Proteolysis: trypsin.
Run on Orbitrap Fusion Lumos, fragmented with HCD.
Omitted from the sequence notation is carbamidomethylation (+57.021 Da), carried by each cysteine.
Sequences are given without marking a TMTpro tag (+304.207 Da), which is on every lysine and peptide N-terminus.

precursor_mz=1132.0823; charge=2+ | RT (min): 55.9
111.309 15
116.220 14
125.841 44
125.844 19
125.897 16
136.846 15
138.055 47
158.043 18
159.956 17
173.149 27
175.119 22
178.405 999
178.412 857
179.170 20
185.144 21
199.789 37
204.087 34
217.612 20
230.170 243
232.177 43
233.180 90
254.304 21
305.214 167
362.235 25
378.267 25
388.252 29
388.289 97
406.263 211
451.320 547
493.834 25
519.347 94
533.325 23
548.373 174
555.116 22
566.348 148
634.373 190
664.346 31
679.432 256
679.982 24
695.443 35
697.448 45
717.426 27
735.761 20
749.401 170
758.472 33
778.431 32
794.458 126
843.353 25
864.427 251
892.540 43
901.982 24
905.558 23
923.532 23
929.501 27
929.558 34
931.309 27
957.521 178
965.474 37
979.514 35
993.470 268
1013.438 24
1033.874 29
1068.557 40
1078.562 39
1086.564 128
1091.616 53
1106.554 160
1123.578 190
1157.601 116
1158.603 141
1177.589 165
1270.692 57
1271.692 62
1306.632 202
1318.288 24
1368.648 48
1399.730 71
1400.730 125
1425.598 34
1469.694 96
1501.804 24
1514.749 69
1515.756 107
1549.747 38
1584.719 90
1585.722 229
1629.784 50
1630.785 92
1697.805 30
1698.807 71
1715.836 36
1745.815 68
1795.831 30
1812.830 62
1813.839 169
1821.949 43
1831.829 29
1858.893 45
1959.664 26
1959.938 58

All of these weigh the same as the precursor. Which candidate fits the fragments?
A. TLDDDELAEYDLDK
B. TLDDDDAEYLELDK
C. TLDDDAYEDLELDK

A - TLDDDELAEYDLDK. The b and y ions that match come to 24 for A, 14 for B and 14 for C.

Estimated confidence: confident
Peak assignments: 305.214 = intact tag, 378.267 = a1, 406.263 = b1, 451.320 = y1, 519.347 = b2, 566.348 = y2, 634.373 = b3, 679.432 = y3, 749.401 = b4, 794.458 = y4, 864.427 = b5, 957.521 = y5, 965.474 = a6, 993.470 = b6, 1068.557 = y6-H2O, 1078.562 = a7, 1086.564 = y6, 1106.554 = b7, 1157.601 = y7, 1158.603 = y7 isotope, 1177.589 = b8, 1270.692 = y8, 1271.692 = y8 isotope, 1306.632 = b9, 1399.730 = y9, 1469.694 = b10, 1514.749 = y10, 1515.756 = y10 isotope, 1584.719 = b11, 1629.784 = y11, 1630.785 = y11 isotope, 1697.805 = b12, 1812.830 = b13